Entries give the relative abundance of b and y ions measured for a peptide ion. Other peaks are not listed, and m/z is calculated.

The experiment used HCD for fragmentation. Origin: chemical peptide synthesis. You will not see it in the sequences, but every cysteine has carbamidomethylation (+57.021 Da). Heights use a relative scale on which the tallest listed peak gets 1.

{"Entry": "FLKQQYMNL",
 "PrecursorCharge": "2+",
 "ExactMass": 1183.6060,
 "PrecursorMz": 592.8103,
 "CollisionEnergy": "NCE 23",
 "mass": [132.102, 246.145, 261.160, 377.185, 389.255, 404.721, 470.241, 517.313, 527.263, 540.249, 645.372, 668.307, 796.366, 808.435, 924.461, 939.476, 1037.545, 1053.519],
 "abundance": [0.121, 0.764, 0.354, 0.248, 0.051, 0.116, 0.106, 0.109, 0.503, 0.191, 0.308, 0.036, 0.086, 0.419, 1.000, 0.855, 0.121, 0.170],
 "ann": ["y1", "y2", "b2", "y3", "b3", "b6²⁺", "b7²⁺", "b4", "b8²⁺", "y4", "b5", "y5", "y6", "b6", "y7", "b7", "y8", "b8"]}

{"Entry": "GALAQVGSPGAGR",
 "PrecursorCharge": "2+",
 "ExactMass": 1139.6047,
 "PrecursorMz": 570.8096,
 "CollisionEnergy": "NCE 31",
 "mass": [129.066, 175.119, 232.140, 242.150, 313.187, 414.720, 441.246, 450.238, 457.252, 506.780, 540.314, 544.284, 601.305, 684.367, 700.374, 828.432, 899.469],
 "abundance": [0.029, 0.057, 0.019, 0.352, 0.278, 0.018, 0.100, 0.040, 0.288, 0.021, 0.078, 0.140, 1.000, 0.034, 0.549, 0.340, 0.171],
 "ann": ["b2", "y1", "y2", "b3", "b4", "y9²⁺", "b5", "y10²⁺", "y5", "y11²⁺", "b6", "y6", "y7", "b8", "y8", "y9", "y10"]}

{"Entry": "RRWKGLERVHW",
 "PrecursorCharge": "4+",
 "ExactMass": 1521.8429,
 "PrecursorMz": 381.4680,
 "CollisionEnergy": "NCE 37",
 "mass": [157.108, 205.097, 313.210, 314.196, 342.156, 342.706, 361.549, 394.572, 399.248, 440.258, 456.255, 463.770, 499.289, 512.788, 541.820, 591.354, 597.326, 726.368, 926.532],
 "abundance": [0.176, 0.300, 0.046, 0.058, 0.071, 0.064, 1.000, 0.285, 0.087, 0.259, 0.140, 0.545, 0.123, 0.129, 0.091, 0.242, 0.041, 0.042, 0.120],
 "ann": ["b2²⁺", "y1", "b2", "b4²⁺", "y2", "b5²⁺", "b8³⁺", "b9³⁺", "b6²⁺", "b10³⁺", "y10³⁺", "b7²⁺", "b3", "y8²⁺", "b8²⁺", "b9²⁺", "y4", "y5", "b7"]}

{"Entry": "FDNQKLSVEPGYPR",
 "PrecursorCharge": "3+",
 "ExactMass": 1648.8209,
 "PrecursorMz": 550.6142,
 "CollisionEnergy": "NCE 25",
 "mass": [175.119, 218.121, 246.632, 263.103, 272.172, 295.158, 317.153, 359.680, 373.695, 377.146, 417.211, 435.235, 466.745, 492.257, 505.204, 531.267, 573.319, 579.793, 589.309, 608.304, 633.299, 637.349, 694.370, 718.352, 746.383, 751.884, 817.420, 833.415, 904.452, 932.484, 1017.536, 1061.526, 1145.631, 1215.600],
 "abundance": [0.008, 0.001, 0.002, 0.083, 0.120, 0.713, 0.004, 0.008, 0.006, 0.013, 0.031, 0.031, 0.026, 0.122, 0.039, 0.095, 0.028, 0.005, 1.000, 0.002, 0.021, 0.012, 0.103, 0.105, 0.035, 0.085, 0.022, 0.070, 0.029, 0.075, 0.013, 0.076, 0.003, 0.001],
 "ann": ["y1", "y3²⁺", "y4²⁺", "b2", "y2", "y5²⁺", "b5²⁺", "y6²⁺", "b6²⁺", "b3", "b7²⁺", "y3", "b8²⁺", "y4", "b4", "b9²⁺", "y10²⁺", "b10²⁺", "y5", "b11²⁺", "b5", "y11²⁺", "y12²⁺", "y6", "b6", "y13²⁺", "y7", "b7", "y8", "b8", "y9", "b9", "y10", "b11"]}

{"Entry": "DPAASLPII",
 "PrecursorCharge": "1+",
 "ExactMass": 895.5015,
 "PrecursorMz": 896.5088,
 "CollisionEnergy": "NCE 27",
 "mass": [213.087, 245.186, 284.124, 342.239, 355.161, 442.193, 455.323, 555.277, 652.330, 765.414],
 "abundance": [0.058, 0.075, 0.241, 1.000, 0.556, 0.527, 0.182, 0.938, 0.143, 0.065],
 "ann": ["b2", "y2", "b3", "y3", "b4", "b5", "y4", "b6", "b7", "b8"]}

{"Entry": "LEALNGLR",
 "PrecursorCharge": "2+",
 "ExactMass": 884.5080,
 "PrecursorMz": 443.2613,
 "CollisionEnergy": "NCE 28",
 "mass": [175.119, 243.134, 288.203, 314.171, 345.224, 459.267, 572.352, 643.389, 772.431],
 "abundance": [0.083, 0.389, 0.024, 0.132, 0.041, 0.198, 0.177, 1.000, 0.305],
 "ann": ["y1", "b2", "y2", "b3", "y3", "y4", "y5", "y6", "y7"]}

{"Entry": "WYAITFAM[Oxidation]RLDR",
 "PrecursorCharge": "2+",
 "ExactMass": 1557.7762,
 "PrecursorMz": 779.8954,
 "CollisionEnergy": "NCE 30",
 "mass": [175.119, 350.150, 421.187, 513.263, 569.805, 605.324, 686.856, 1384.672],
 "abundance": [1.000, 0.365, 0.532, 0.041, 0.049, 0.127, 0.055, 0.315],
 "ann": ["y1", "b2", "b3", "y8²⁺", "y9²⁺", "y10²⁺", "y11²⁺", "b11"]}

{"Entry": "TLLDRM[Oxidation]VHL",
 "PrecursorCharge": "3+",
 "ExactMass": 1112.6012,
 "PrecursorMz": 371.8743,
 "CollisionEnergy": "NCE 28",
 "mass": [132.102, 215.139, 269.161, 336.187, 368.229, 393.700, 450.242, 506.784, 786.393],
 "abundance": [0.162, 0.190, 0.307, 0.114, 0.026, 0.313, 1.000, 0.335, 0.076],
 "ann": ["y1", "b2", "y2", "y5²⁺", "y3", "y6²⁺", "y7²⁺", "y8²⁺", "y6"]}

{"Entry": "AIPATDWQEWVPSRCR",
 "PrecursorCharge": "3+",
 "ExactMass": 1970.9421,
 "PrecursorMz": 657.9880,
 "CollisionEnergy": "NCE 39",
 "mass": [175.119, 185.128, 335.150, 338.171, 480.745, 545.267, 609.296, 675.336, 702.336, 759.849, 810.373, 845.891, 894.418, 960.483, 1089.526],
 "abundance": [0.483, 0.192, 0.047, 0.101, 0.189, 0.141, 0.208, 0.202, 1.000, 0.228, 0.514, 0.544, 0.323, 0.053, 0.042],
 "ann": ["y1", "b2", "y2", "y5²⁺", "y7²⁺", "y8²⁺", "y9²⁺", "y5", "y10²⁺", "y11²⁺", "y12²⁺", "y13²⁺", "y14²⁺", "y7", "y8"]}